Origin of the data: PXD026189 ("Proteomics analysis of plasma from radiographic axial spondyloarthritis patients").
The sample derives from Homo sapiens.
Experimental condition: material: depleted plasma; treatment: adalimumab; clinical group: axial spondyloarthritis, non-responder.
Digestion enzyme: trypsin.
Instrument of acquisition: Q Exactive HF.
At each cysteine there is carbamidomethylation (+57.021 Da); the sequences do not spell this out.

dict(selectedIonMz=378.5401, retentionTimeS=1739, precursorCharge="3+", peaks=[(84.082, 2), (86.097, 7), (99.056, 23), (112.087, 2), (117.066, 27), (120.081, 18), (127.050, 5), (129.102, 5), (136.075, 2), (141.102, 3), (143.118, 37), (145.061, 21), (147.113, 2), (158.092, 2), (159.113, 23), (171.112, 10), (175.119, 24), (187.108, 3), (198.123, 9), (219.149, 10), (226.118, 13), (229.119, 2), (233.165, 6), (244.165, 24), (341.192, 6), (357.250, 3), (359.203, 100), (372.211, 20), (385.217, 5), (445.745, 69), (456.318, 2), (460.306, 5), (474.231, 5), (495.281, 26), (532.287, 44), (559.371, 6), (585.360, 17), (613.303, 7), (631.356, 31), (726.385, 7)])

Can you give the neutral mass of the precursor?
Neutral mass = 3 × (m/z − 1.00728) = 1132.598 Da.

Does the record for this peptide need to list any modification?
Yes. What should be reported: deamidation on N7.

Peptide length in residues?
Residues: 10.

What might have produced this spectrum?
{"GSVFLRN[Deamidated]PSR": "confident"}

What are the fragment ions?
| m/z | ion |
|---|---|
| 86.10 | immonium L/I |
| 112.09 | immonium R-NH3 |
| 117.07 | a2 |
| 120.08 | immonium F |
| 127.05 | b2-H2O |
| 145.06 | b2 |
| 158.09 | y1-NH3 |
| 159.11 | internal SV-CO |
| 175.12 | y1 |
| 187.11 | internal SV |
| 226.12 | b3-H2O |
| 341.19 | y3-H2O |
| 359.20 | y3 |
| 372.21 | y6++ |
| 385.22 | internal LRN[Deamidated] |
| 445.75 | y7++ |
| 474.23 | y4 |
| 495.28 | y8++ |
| 532.29 | internal FLRN[Deamidated] |
| 613.30 | y5-NH3 |
| 726.39 | y6-NH3 |

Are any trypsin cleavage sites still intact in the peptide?
The missed-cleavage count is 1, with no cut after R6.

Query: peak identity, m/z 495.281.
m/z 495.281 is labelled y8++, which refers to the last 8 residues (VFLRNPSR), charge 2+.

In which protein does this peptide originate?
Complement C4-A (C4A, P0C0L4), residues 54 to 63 (other genes whose proteins hold it: 1).

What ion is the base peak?
m/z 359.203 = y3; the last 3 residues (PSR), charge 1+.